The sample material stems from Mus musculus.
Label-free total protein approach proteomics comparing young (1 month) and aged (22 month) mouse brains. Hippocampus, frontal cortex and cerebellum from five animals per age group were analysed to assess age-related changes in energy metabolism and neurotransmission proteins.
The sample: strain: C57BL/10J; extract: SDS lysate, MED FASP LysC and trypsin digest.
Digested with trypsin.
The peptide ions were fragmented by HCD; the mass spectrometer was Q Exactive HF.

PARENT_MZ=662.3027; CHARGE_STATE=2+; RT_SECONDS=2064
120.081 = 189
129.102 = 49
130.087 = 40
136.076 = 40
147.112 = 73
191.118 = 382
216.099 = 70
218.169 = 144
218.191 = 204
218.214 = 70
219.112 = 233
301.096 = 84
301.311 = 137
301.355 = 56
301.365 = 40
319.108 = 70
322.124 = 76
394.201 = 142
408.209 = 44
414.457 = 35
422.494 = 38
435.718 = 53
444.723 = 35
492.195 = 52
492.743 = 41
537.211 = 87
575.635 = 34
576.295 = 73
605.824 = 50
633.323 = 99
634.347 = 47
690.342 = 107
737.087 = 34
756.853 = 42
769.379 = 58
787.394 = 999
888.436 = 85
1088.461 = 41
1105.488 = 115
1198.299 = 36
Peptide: AFCNTPGGPASSSK (99%)
Modifications: none
Calculated monoisotopic mass: 1322.5925 Da
Precursor mass error: -1.2 ppm
Share of listed intensity explained: 75%
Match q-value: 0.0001
From protein: Oxysterol-binding protein 2 (Osbp2, Q5QNQ6)
Location: 414-427
Measured neutral mass: 1322.591 Da
Order taken from the database: A1-F2, P9-A10
Peak assignments: 120.081 -> imm F, 129.102 -> y1-H2O+, 130.087 -> y1-NH3+, 147.112 -> y1+, 191.118 -> a2+, 216.099 -> internal NT, 219.112 -> b2+, 301.096 -> internal CNT-H2O, 319.108 -> internal CNT, 322.124 -> b3+, 394.201 -> y9++, 408.209 -> y4+, 435.718 -> y10-H2O++, 444.723 -> y10++, 492.743 -> y11-H2O++, 537.211 -> b5+, 576.295 -> y6+, 633.323 -> y7+, 690.342 -> y8+, 769.379 -> y9-H2O+, 787.394 -> y9+, 888.436 -> y10+, 1088.461 -> y12-NH3+, 1105.488 -> y12+